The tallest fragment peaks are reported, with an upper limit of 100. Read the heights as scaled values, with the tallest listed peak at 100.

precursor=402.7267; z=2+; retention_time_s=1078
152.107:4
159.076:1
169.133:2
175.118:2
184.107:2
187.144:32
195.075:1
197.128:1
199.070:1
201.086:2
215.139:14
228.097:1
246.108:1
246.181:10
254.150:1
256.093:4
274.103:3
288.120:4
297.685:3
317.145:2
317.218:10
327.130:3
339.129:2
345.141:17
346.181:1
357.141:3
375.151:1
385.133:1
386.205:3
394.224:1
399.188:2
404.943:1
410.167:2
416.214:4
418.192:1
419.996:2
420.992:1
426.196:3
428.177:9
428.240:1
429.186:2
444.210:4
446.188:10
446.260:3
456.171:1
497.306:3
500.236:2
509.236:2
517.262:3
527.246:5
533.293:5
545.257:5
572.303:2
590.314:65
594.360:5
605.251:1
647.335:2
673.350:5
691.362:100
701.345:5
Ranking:
#1 ITGSEAVK [very strong]
Modifications: none
Formula: C34H61N9O13
Error: -0.0 ppm
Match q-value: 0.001
Protein's organism: Aquifex aeolicus
Measured neutral mass: 803.439 Da
Cleavage: one end was not made by the enzyme
Residues the ladder does not order: V7-K8
Annotation:
y7+ 691.36
y6+ 590.31
a2+ 187.14
int. GSEA 345.14
b2+ 215.14
y3+ 317.22
y2+ 246.18
y5+ 533.29
y7-H2O+ 673.35
int. SEA 288.12
int. GSE-H2O 256.09
int. GSE 274.10
y4+ 446.26
int. EA 201.09
y6-H2O+ 572.30
int. TG 159.08
int. TGS 246.11
int. TGSE 375.15
b2-H2O+ 197.13
y7++ 346.18
b3-H2O+ 254.15
int. TGS-H2O 228.10

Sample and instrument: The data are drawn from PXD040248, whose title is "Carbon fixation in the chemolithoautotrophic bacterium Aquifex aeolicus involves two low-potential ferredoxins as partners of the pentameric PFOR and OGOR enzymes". The analysed material came from Aquifex aeolicus. Recorded for this sample: strain: VF5; material: cells; medium: SME mineral medium with thiosulfate under H2/CO2; time: late exponential phase; extract: total protein extract (5% SDS), S-Trap digestion. The enzyme used for digestion was trypsin. Mass spectrometer: Q Exactive. Fragmentation method: HCD.